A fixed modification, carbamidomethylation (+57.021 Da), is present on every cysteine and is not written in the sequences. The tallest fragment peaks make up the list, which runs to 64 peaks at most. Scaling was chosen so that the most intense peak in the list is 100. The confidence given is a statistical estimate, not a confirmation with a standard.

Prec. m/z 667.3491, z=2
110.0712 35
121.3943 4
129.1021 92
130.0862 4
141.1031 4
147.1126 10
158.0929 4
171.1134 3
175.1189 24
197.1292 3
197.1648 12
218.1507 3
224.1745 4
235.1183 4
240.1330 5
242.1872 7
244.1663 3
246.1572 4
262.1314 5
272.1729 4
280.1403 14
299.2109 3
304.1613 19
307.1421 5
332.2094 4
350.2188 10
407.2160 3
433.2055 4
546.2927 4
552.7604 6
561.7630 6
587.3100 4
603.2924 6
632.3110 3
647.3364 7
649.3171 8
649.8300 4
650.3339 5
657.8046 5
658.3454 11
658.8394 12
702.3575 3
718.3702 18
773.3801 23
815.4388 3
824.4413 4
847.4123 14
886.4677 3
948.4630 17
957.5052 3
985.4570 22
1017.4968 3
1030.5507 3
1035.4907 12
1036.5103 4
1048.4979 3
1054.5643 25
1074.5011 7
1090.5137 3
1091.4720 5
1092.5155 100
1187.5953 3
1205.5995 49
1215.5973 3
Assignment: KLGSTEATIEER
Reliability: 0.99
Lower-ranked matches: nothing close
PTMs: none | Calculated monoisotopic mass: 1332.6885 Da | Mass error: -3.6 ppm | Matched intensity: 47% | Bond coverage: 11 of 11 | Protein match: WD repeat-containing protein 43 (Wdr43, Q6ZQL4) | Position in protein: 429-440 | Neutral mass: 1332.684 Da | Residues whose order the peaks leave open: none
Ions assigned: y1-NH3 158.09, int. LG 171.11, y1 175.12, b2-H2O 224.17, b2 242.19, b3 299.21, y2 304.16, y3 433.21, y4 546.29, y11^2 603.29, y5 647.34, prec-H2O^2 658.35, prec-NH3^2 658.84, y6 718.37, y7 847.41, y8 948.46, y9-H2O 1017.50, b10 1030.55, y9 1035.49, y10-H2O 1074.50, y10 1092.52, y11-H2O 1187.60, y11 1205.60

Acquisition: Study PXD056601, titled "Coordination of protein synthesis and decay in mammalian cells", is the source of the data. Sample species: Mus musculus. Peptides were generated by digestion with trypsin. Data were collected with HCD fragmentation on Orbitrap Exploris 480.